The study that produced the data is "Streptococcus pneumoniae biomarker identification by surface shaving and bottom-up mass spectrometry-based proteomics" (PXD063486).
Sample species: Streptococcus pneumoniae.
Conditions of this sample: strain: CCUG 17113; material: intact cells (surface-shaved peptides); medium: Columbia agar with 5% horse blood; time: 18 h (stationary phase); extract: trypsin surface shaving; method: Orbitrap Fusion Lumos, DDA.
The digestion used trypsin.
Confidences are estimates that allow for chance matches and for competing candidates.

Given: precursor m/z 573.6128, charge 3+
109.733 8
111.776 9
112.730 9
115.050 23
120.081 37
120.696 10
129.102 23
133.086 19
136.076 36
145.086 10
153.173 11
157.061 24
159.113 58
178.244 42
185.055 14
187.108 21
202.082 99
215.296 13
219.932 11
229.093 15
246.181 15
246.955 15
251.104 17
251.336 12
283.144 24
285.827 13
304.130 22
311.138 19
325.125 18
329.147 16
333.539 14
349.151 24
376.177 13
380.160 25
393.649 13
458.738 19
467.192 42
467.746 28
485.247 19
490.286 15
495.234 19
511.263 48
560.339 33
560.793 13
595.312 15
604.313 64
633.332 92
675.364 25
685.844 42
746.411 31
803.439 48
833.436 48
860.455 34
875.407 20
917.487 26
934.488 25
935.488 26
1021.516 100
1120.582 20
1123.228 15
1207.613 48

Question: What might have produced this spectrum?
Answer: SNFYSVSTSADGKEVK
Confidence: 0.99

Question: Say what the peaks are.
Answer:
1021.52: y10
202.08: b2
604.31: y12^2
159.11: SV-CO internal
1207.61: y12
833.44: y8
511.26: y10^2
685.84: y13^2
120.08: immonium F
136.08: immonium Y
560.34: y5
746.41: y7
467.75: y9^2
935.49: y9+i
675.36: y6
934.49: y9
283.14: FY-CO internal
349.15: b3
129.10: y1-H2O
187.11: SV internal
1120.58: y11
458.74: y9-H2O^2
311.14: FY internal
251.10: YS internal
246.18: y2
595.31: y12-H2O^2
185.06: b2-NH3
560.79: y11^2

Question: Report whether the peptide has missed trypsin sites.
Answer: Cleavage did not occur after K13; the total is 1.

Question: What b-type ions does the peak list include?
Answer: b2 and b3.

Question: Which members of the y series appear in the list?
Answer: y2, y5, y6, y7, y8, y9, y10, y11, y12 and y13.

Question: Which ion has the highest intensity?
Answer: The signal at m/z 1021.516 is annotated y10: the last 10 residues (STSADGKEVK), charge 1+.